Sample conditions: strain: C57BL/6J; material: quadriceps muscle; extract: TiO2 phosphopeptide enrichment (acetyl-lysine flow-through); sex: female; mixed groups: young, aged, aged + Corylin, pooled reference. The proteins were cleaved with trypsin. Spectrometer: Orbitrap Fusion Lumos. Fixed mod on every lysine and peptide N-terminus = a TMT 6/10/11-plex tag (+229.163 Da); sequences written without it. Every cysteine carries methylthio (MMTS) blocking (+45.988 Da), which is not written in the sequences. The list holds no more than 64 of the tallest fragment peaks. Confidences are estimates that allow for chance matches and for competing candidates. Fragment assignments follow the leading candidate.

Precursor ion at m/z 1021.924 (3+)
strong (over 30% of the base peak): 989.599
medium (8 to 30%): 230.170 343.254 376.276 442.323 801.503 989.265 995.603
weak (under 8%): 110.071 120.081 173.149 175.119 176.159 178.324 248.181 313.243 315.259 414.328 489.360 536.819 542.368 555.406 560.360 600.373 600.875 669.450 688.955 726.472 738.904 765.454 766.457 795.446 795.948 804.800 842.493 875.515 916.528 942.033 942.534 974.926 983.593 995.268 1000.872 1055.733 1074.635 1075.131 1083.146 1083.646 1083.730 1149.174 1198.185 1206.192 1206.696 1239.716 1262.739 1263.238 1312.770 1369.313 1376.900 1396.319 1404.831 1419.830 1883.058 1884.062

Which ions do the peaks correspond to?
intact tag 230.170
precursor-H3PO4+++ 989.265
y5+ 801.503
b1+ 343.254
b2+ 442.323
y1+ 376.276
b15-H3PO4++ M+1 1083.646
y14-H3PO4++ M+1 942.534
y17-H3PO4++ M+1 1206.696
y18-H3PO4++ M+1 1263.238
b6+ 1083.730
b15-H3PO4++ 1083.146
b3+ 555.406
y14-H3PO4++ 942.033
a1+ 315.259
b4+ 669.450
y11++ M+1 795.948
y18-H3PO4++ 1262.739
b6++ 542.368
y11++ 795.446
y16-H3PO4++ 1149.174
y14-H3PO4+ M+1 1884.062
a6+ 1055.733
y17-H3PO4++ 1206.192
b9-H3PO4++ 688.955
a2+ 414.328
y7++ 536.819
y10++ 738.904
Imm-F 120.081
y6+ 916.528
b9-H3PO4+ 1376.900
y14-H3PO4+ 1883.058
y2+ 489.360
b5+ 726.472

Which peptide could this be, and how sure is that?
LVINGKPIT(+79.97)IFQERDPTNIK
Confidence: 99%

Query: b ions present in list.
b1, b2, b3, b4, b5 and b6.

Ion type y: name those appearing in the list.
y1, y2, y5, y6, y7, y10 and y11.

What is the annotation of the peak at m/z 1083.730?
At m/z 1083.730 the ion is b6+, which denotes the first 6 residues (LVINGK), charge 1+.